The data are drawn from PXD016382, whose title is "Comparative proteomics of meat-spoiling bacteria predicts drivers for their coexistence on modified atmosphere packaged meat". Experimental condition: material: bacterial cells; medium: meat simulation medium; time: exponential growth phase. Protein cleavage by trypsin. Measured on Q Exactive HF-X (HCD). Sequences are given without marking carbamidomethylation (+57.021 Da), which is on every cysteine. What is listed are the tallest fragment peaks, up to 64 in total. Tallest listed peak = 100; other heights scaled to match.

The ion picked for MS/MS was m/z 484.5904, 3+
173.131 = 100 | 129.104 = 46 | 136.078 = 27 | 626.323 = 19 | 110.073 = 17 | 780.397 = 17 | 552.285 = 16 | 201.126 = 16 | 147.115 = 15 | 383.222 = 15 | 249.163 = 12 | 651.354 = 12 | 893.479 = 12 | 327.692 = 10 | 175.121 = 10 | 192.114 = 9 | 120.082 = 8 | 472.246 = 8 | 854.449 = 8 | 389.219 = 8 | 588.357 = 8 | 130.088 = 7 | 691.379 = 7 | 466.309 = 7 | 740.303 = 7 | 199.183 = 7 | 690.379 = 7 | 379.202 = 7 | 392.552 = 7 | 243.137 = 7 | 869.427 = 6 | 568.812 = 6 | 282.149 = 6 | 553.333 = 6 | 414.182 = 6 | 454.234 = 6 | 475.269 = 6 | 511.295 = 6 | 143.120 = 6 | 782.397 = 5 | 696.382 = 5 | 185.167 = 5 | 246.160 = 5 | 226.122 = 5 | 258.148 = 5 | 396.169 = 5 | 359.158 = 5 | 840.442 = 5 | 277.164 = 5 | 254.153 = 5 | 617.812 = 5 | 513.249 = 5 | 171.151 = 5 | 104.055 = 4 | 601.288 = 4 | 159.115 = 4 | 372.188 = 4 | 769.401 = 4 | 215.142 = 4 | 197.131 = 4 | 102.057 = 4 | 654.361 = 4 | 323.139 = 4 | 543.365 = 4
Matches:
#1 SLDDKLEVYNQK - 99%
Modified residues: none | Elemental formula: C63H102N16O23 | Calculated mass: 1450.7304 Da | Error: +13.1 ppm | Share of listed intensity explained: 55% | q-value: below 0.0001 | Measured neutral mass: 1450.749 Da
Fragment ions:
147.115 y1
389.219 y3
552.285 y4
651.354 y5
780.397 y6
893.479 y7
511.295 y8^2+
568.812 y9^2+
626.323 y10^2+
201.126 b2
129.104 y1-H2O
130.088 y1-NH3
258.148 y2-NH3
617.812 y10-NH3^2+
173.131 a2
215.142 int. LE-CO
243.137 int. LE
359.158 int. DDK
472.246 int. LDDK
102.057 imm E
136.078 imm Y